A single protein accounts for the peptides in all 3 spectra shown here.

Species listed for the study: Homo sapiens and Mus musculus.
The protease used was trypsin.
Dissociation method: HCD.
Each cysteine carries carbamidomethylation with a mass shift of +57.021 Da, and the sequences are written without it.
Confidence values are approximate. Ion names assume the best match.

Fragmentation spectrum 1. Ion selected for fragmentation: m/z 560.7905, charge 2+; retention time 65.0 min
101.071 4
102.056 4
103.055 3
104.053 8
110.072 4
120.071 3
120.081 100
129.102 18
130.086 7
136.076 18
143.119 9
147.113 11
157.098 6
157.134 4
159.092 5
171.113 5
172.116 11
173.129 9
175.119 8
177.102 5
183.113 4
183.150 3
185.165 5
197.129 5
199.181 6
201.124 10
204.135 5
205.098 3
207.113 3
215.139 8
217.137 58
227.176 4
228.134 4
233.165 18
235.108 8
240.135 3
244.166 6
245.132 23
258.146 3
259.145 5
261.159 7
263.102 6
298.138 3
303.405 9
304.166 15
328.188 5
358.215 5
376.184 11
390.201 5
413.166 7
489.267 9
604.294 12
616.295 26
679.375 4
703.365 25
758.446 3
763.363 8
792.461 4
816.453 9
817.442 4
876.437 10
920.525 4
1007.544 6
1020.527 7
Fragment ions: 147.113 = y1, 204.135 = y2, 390.201 = y4, 616.295 = y6, 763.363 = y7, 245.132 = b2, 358.215 = b3, 129.102 = y1-H2O, 130.086 = y1-NH3, 217.137 = a2, 199.181 = internal-IL-CO, 227.176 = internal-IL, 233.165 = internal-LF-CO, 261.159 = internal-LF, 298.138 = internal-PEA, 413.166 = internal-PEAD, 102.056 = immonium E, 104.053 = immonium M, 120.081 = immonium F
Top candidate: MILFPEADGK (confident, 99%)

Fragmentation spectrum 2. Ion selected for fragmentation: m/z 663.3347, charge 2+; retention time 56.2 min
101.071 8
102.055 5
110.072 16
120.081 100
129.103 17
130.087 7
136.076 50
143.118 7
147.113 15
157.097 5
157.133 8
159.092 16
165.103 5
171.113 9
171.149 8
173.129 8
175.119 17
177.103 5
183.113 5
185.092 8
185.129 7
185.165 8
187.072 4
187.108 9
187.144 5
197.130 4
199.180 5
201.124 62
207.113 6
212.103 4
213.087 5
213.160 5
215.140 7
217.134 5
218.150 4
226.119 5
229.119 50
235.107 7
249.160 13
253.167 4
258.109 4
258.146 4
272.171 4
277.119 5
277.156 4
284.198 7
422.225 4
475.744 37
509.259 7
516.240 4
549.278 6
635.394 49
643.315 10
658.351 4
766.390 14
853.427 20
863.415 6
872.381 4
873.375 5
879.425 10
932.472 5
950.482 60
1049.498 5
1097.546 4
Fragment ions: 147.113 = y1, 422.225 = y4, 509.259 = y5, 766.390 = y8, 853.427 = y9, 950.482 = y10, 475.744 = y10(2+), 1097.546 = y11, 549.278 = y11(2+), 229.119 = b2, 129.103 = y1-H2O, 130.087 = y1-NH3, 932.472 = y10-H2O, 201.124 = a2, 157.097 = internal-PS-CO, 185.092 = internal-PS, 258.146 = internal-GSL, 120.081 = immonium F
Top candidate: DLFPSGSLSSSTK (confident, 99%)

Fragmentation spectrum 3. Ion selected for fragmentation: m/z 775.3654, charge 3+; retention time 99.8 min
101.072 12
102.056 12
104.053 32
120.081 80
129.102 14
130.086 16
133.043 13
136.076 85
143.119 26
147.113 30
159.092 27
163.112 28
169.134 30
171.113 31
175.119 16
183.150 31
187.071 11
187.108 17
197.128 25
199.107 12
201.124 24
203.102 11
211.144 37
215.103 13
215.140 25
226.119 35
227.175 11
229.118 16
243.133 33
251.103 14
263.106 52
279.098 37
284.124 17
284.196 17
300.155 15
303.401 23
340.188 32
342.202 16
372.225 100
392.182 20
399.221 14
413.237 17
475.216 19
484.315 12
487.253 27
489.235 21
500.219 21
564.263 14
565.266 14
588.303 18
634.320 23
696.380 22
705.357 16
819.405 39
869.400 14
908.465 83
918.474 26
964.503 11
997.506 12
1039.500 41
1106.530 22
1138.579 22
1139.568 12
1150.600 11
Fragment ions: 147.113 = y1, 372.225 = y3, 487.253 = y4, 634.320 = y5, 705.357 = y6, 819.405 = y7, 918.474 = y8, 1106.530 = y10, 279.098 = b2, 392.182 = b3, 489.235 = b4, 588.303 = b5, 129.102 = y1-H2O, 130.086 = y1-NH3, 251.103 = a2, 340.188 = internal-PLE, 500.219 = internal-PLEC, 101.072 = immonium Q, 102.056 = immonium E, 104.053 = immonium M, 120.081 = immonium F, 133.043 = immonium C(cam), 136.076 = immonium Y
Top candidate: YDLPVPLECMGMVNAFDPQK (confident, 99%)

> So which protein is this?
Serpin B10 (Serpinb3c, A2RSF9, Mus musculus).

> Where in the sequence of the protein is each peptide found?
MILFPEADGK (1-10), DLFPSGSLSSSTK (158-170), YDLPVPLECMGMVNAFDPQK (290-309).

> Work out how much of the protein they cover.
43 of 386 residues, which is 11%.